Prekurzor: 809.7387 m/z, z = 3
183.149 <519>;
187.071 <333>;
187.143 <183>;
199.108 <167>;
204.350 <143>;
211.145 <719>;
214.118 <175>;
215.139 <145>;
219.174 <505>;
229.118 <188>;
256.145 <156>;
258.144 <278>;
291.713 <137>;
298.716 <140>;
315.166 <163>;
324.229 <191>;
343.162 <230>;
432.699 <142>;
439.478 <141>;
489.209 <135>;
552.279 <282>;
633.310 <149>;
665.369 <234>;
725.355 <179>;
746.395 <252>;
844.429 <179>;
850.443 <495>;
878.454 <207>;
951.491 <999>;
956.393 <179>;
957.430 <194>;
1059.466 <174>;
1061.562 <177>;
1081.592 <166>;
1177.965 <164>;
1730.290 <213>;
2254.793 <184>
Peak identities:
- 951.491: y8
- 850.443: y7
- 552.279: y4
- 258.144: y2-NH3
- 665.369: y5
- 343.162: b4
- 844.429: b8
- 214.118: b3
- 315.166: a4
Sequences that fit:
1. GGVEWTITPTTFWTNAINYQK: fairly confident
Mods: none; Molecular formula: C113H163N27O33; Theoretical neutral mass: 2426.1907 Da; Error: +1.5 ppm; Bond coverage: 7 of 20

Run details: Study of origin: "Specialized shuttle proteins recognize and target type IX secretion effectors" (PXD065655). Taxon: Flavobacterium johnsoniae. Recorded for this sample: strain: CJ1827 (streptomycin-resistant derivative of ATCC 17061); material: cell lysate; medium: Casitone Yeast Extract (CYE); extract: anti-GFP co-immunoprecipitation after DSSO cross-linking. Protein digestion was performed with trypsin. Data were collected on Q Exactive Plus. The software merged each recognised isotope cluster into one peak at charge 1.